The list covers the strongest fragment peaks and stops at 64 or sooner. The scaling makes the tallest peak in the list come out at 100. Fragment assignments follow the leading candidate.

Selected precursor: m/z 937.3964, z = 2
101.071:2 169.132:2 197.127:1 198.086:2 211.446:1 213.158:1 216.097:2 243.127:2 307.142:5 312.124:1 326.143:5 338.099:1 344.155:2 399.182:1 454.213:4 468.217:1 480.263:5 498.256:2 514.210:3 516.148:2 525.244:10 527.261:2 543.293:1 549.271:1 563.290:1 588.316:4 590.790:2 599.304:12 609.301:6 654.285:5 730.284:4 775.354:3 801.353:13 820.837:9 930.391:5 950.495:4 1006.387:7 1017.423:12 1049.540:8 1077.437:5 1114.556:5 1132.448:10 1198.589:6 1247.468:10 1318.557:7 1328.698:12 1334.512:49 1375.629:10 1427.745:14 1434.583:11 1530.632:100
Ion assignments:
y2 +C(cam)K	307.142
y3 +F	454.213
y4 +A	525.244
y5 +E	654.285
y6 +F	801.353
y7 +E	930.391
y8 +S	1017.423
y9 +D	1132.448
y10 +D	1247.468
y11 +S	1334.512
y13 +PV	1530.632
b2 +NT	216.097
b3 +Q	344.155
y14-H2O^2+	820.837
b2-H2O	198.086
b3-H2O	326.143
b6-H2O	609.301
internal PV-CO	169.132
internal PV	197.127
internal PVSD	399.182
internal PVSDD	514.210
imm. Q	101.071
Best candidate: NTQPVSDDSEFEAFC(cam)K - near certain
Mods: carbamidomethylation on C15
Formula: C79H116N20O31S
Error: -2.9 ppm
Matched intensity: 65%
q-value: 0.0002
Measured neutral mass: 1872.778 Da

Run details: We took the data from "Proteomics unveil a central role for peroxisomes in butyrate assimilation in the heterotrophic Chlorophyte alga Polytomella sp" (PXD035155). The sample was taken from Polytomella sp. SAG 198.80. Experimental condition: strain: SAG 198.80; material: cells; medium: HAP medium with acetate (1 gC/L); time: exponential growth phase. The protease used was trypsin. The peptides were measured on Q Exactive HF.